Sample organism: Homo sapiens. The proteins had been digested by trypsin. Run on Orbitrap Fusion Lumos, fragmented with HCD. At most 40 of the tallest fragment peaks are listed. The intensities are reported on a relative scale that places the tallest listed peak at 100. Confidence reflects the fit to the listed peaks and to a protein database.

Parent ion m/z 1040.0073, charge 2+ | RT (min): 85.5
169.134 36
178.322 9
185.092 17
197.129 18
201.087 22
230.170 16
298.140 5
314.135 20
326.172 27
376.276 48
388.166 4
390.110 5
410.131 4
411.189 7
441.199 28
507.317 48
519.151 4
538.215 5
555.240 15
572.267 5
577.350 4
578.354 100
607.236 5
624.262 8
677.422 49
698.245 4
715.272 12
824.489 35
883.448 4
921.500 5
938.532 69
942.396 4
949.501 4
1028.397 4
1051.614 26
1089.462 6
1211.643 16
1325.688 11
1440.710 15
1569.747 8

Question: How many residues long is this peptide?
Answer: Residue count: 16.

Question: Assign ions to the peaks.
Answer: 376.276 y1 +K(tmt), 507.317 y2 +M, 578.354 y3 +A, 677.422 y4 +V, 824.489 y5 +F, 938.532 y6 +N, 1051.614 y7 +I, 1211.643 y8 +C(cam), 1325.688 y9 +N, 1440.710 y10 +D, 1569.747 y11 +E, 883.448 y13 2+ +PV, 185.092 b2 +(ac)-AA, 314.135 b3 +E, 411.189 b4 +P, 1028.397 b9, 921.500 y6-NH3, 169.134 int. PV-CO, 197.129 int. PV, 201.087 int. AE, 298.140 int. AEP, 326.172 int. EPV, 388.166 int. NC(cam)I, 390.110 int. DNC(cam), 441.199 int. PVED, 519.151 int. EDNC(cam), 555.240 int. PVEDN, 715.272 int. PVEDNC(cam), 230.170 cleaved tag

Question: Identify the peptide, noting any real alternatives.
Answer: (ac)-AAEPVEDNC(cam)INFVAMK(tmt) (confident, 99%)

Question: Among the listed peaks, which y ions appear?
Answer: y1, y2, y3, y4, y5, y6, y7, y8, y9, y10, y11 and y13.

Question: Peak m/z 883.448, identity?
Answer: mz=883.448; ion=y13 2+; description=the last 13 residues (PVEDNCINFVAMK), charge 2+

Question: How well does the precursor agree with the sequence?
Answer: Theoretical m/z 1040.0081; mass error -0.7 ppm.